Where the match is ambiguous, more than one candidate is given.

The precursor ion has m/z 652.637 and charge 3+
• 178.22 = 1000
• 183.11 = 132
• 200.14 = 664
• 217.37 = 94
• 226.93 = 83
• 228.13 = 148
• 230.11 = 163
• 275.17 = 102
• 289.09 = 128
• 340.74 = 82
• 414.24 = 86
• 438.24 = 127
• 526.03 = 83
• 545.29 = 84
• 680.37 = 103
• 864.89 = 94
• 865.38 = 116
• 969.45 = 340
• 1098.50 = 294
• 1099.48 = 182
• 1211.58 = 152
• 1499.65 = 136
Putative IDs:
1) NLTQC(+57.02)QLEC(+57.02)EK(+114.04)YQK	99%
Modified residues: carbamidomethylation on C5, carbamidomethylation on C9 and a diglycine remnant of ubiquitin on K11
Elemental formula: C80H130N24O29S2
Share of listed intensity explained: 56%
Bond coverage: 8 of 13
Species: Homo sapiens
Observed mass: 1954.889 Da
Stretches of unproven order: N1-L2, T3-Q4, C5-Q6, C9-E10, Q13-K14
Assigned peaks:
200.14	a2
228.13	b2
230.11	internal TQ
275.17	y2
289.09	internal QC(+57.02)
438.24	y3
680.37	y4
864.89	y12++
969.45	y6
1098.50	y7
1211.58	y8
1499.65	y10

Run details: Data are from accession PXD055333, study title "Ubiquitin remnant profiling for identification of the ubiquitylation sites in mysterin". Biological source: Homo sapiens. Digestion enzyme: trypsin. Acquired on Orbitrap Fusion Lumos with HCD.